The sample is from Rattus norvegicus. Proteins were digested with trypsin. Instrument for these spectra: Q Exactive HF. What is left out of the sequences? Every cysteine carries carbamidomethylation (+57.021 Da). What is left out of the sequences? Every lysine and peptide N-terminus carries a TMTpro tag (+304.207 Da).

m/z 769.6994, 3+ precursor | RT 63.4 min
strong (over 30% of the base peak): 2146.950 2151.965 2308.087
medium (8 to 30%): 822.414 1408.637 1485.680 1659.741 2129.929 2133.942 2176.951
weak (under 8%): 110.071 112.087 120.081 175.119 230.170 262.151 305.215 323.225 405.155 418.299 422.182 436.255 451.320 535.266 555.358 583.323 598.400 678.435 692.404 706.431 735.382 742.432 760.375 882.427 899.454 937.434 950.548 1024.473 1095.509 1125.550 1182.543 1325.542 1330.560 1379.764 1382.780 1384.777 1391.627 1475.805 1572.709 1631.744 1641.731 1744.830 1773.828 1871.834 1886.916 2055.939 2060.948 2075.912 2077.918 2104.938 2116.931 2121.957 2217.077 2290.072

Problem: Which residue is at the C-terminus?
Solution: R, that is, arginine.

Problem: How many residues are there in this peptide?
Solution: 17 amino acid residues.

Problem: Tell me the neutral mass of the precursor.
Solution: M = (m/z − 1.00728) × 3 = 2306.076 Da.

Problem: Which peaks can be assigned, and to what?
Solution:
175.119  y1
262.151  y2
422.182  y3
535.266  y4
735.382  y6
822.414  y7
937.434  y8
1024.473  y9
1095.509  y10
1182.543  y11
1408.637  y13
1871.834  y16
436.255  b1
583.323  b2
899.454  b4
1125.550  b6
1485.680  b10
1572.709  b11
1659.741  b12
405.155  y3-NH3
882.427  b4-NH3
1641.731  b12-H2O
1631.744  a12
112.087  imm R-NH3
120.081  imm F
305.215  tag ion

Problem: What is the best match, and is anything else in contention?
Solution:
1. MFCRPESASDSSLLCSR - 99%

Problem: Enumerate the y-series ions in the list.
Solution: y1, y2, y3, y4, y6, y7, y8, y9, y10, y11, y13 and y16.